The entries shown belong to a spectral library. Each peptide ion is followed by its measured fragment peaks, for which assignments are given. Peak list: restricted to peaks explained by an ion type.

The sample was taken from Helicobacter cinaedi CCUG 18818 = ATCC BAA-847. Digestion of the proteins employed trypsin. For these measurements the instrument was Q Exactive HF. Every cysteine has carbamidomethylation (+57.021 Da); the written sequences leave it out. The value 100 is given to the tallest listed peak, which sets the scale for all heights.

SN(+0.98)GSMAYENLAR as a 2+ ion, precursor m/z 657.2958
136.08 14 imm. Y
175.12 21 y1
203.07 15 b2
260.09 12 b3
329.11 10 b4-H2O
383.19 100 y6 2+
473.28 12 y4
602.32 21 y5
765.39 48 y6
836.43 58 y7
967.46 24 y8
1111.53 13 y10
ID confidence: very high

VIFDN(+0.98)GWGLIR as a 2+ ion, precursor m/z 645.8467
120.08 40 imm. F
159.09 2 imm. W
175.12 16 y1
185.16 100 a2
213.16 34 b2
235.11 7 internal FD-CO
244.11 2 internal GW
263.10 5 internal FD
271.18 2 y2-NH3
288.20 4 y2
357.19 2 internal WGL
376.19 3 internal IFD
458.31 15 y4
684.38 2 y6-NH3
701.41 71 y6
799.41 7 y7-NH3
816.44 69 y7
913.46 5 y8-H2O
914.44 3 y8-NH3
931.46 48 y8
1060.53 5 y9-H2O
1078.53 81 y9
ID confidence: very high

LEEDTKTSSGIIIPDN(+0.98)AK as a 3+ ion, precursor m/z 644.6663
102.06 4 imm. E
129.10 34 y1-H2O
130.09 7 y1-NH3
147.11 13 y1
199.18 13 internal II-CO
200.14 5 y2-H2O
201.12 4 y2-NH3
213.09 5 internal PD
215.14 37 a2
218.15 41 y2
227.18 4 internal II
230.15 5 internal TK
243.13 24 b2
273.13 5 y5 2+
315.17 3 y3-H2O
328.11 19 internal PDN(+0.98)
333.18 34 y3
345.18 3 internal DTK
399.15 12 internal PDN(+0.98)A
441.20 7 internal IPDN(+0.98)
446.22 3 internal DTKT
448.20 9 y4
527.24 12 y5-H2O
545.26 100 y5
588.25 3 b5
640.33 5 y6-H2O
658.34 23 y6
771.43 13 y7
817.39 4 b7
941.54 3 y9
1030.47 9 b10-H2O
1048.48 18 b10
1115.59 4 y11
1133.57 3 a11
1143.55 8 b11-H2O
1161.57 16 b11
1216.64 5 y12
1274.64 4 b12
ID confidence: very high

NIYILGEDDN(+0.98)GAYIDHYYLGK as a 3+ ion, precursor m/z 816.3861
129.10 12 y1-H2O
130.09 8 y1-NH3
136.08 46 imm. Y
147.11 11 y1
159.08 5 internal GE-CO
171.11 5 internal LG
186.12 5 y2-H2O
187.07 9 internal GE
199.18 8 internal IL-CO
200.14 100 a2
204.13 23 y2
227.17 4 internal IL
228.13 50 b2
249.16 32 internal IY-CO
277.15 18 internal IY
300.15 5 internal LGE
300.19 23 y3-NH3
302.10 6 internal GED
317.22 15 y3
374.17 5 b3-NH3
391.20 53 b3
480.28 16 y4
504.28 9 b4
643.35 10 y5
650.32 8 y11 2+
707.83 7 y12 2+
765.35 4 y13 2+
780.40 14 y6
822.86 5 y14 2+
895.43 15 y7
915.90 8 y16 2+
972.44 9 y17 2+
1008.51 10 y8
1171.59 10 y9
1242.61 6 y10
1299.63 10 y11
1414.65 8 y12
1627.68 4 y14-NH3
ID confidence: very high

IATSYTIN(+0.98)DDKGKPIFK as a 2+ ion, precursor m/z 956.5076
129.10 51 y1-H2O
130.09 16 y1-NH3
136.08 20 imm. Y
147.11 35 y1
157.13 21 a2
185.13 44 b2
211.14 16 internal PI
286.18 17 b3
294.18 54 y2
355.20 28 b4-H2O
358.21 13 internal PIF
504.32 100 y4
689.44 23 y6
817.53 28 y7
864.44 25 y15 2+
891.46 13 y16-NH3 2+
932.55 22 y8
948.01 14 p-NH3 2+
1047.57 19 y9
1162.61 67 y10
1275.70 35 y11
1376.74 53 y12
1408.69 14 b13
1539.81 13 y13
ID confidence: very high